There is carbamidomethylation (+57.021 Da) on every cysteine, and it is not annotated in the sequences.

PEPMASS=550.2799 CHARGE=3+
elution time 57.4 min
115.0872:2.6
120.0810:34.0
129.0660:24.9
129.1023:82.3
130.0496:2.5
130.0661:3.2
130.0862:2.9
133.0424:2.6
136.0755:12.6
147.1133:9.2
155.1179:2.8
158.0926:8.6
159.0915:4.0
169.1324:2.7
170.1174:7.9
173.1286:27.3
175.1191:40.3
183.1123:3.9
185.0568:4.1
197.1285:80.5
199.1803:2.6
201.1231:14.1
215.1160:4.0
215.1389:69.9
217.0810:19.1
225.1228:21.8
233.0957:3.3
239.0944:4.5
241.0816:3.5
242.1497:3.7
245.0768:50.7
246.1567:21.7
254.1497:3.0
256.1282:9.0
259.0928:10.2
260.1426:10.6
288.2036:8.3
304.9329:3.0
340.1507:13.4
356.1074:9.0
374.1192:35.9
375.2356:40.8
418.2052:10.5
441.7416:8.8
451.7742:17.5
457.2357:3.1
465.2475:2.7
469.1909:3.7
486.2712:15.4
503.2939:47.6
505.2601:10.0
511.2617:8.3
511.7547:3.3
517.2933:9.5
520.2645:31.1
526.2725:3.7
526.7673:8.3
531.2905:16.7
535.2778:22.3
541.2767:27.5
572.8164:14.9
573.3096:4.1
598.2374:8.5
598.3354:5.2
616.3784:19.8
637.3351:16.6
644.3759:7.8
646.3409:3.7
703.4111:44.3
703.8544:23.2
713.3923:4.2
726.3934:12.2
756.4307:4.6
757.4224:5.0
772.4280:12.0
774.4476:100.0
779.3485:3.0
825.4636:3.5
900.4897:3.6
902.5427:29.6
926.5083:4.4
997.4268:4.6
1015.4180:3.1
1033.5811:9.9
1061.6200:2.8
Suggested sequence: EIDEEMKASLQSLR (prob. 99%)
Molecular formula: C68H117N19O26S | Theoretical neutral mass: 1647.8138 Da | Precursor error: +2.5 ppm | Intensity explained: 58% | Bonds covered: 11 of 13 | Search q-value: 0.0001 | Protein's organism: Dreissena polymorpha | Measured neutral mass: 1647.818 Da
Fragment ions: 175.1191 y1, 288.2036 y2, 375.2356 y3, 503.2939 y4, 616.3784 y5, 703.4111 y6, 774.4476 y7, 902.5427 y8, 451.7742 y8²⁺, 1033.5811 y9, 517.2933 y9²⁺, 646.3409 y11²⁺, 703.8544 y12²⁺, 158.0926 y1-NH3, 486.2712 y4-NH3, 756.4307 y7-H2O, 757.4224 y7-NH3, 572.8164 y10-H2O²⁺, 637.3351 y11-H2O²⁺, 225.1228 b2-H2O, 340.1507 b3-H2O, 469.1909 b4-H2O, 598.2374 b5-H2O, 215.1389 a2, 173.1286 int(SL-CO), 183.1123 int(SL-H2O), 201.1231 int(SL), 217.0810 int(DE-CO), 241.0816 int(EE-H2O), 242.1497 int(LQ), 245.0768 int(DE), 259.0928 int(EE), 260.1426 int(MK), 356.1074 int(DEE-H2O), 374.1192 int(DEE)

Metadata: Organism(s): Dreissena polymorpha. Digested with trypsin. The data come from Q Exactive HF.